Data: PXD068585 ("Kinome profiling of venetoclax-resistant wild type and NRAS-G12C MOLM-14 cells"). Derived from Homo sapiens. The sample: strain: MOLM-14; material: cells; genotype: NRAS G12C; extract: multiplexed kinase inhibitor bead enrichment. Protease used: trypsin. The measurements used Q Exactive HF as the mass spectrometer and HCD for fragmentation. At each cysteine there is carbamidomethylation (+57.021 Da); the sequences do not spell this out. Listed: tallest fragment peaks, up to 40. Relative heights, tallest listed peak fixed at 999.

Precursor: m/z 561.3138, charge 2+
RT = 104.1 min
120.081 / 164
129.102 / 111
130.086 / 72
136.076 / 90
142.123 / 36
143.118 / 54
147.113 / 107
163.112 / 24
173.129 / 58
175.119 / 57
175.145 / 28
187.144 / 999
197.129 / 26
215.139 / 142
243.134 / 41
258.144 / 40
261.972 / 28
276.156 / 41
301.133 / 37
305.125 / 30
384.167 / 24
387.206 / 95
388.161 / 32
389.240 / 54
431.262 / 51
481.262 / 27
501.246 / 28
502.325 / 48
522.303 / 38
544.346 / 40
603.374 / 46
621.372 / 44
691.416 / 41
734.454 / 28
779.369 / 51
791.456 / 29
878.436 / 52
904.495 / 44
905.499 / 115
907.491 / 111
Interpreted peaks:
ion	m/z
y1 +K	147.113
y2 +E	276.156
y3 +L	389.240
y4 +L	502.325
y5 +T	603.374
y7 +NW[Trp->Kynurenin]	907.491
b2 +TI	215.139
y1-H2O	129.102
y1-NH3	130.086
y2-H2O	258.144
b2-H2O	197.129
b4-H2O	501.246
a2	187.144
internal LE	243.134
internal NW[Trp->Kynurenin]	305.125
First choice: TINW[Trp->Kynurenin]TLLEK
Confidence in the match: 90%
Lower-ranked matches: n/a
Modified residues: oxidation to kynurenine on W4
Elemental formula: C51H84N12O16
Backbone bonds with an ion: 6 of 8
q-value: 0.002
From protein: Protein kinase C delta type (PRKCD, Q05655)
Location: 605-613
Organism: Homo sapiens
Order taken from the database: T1-I2, N3-W4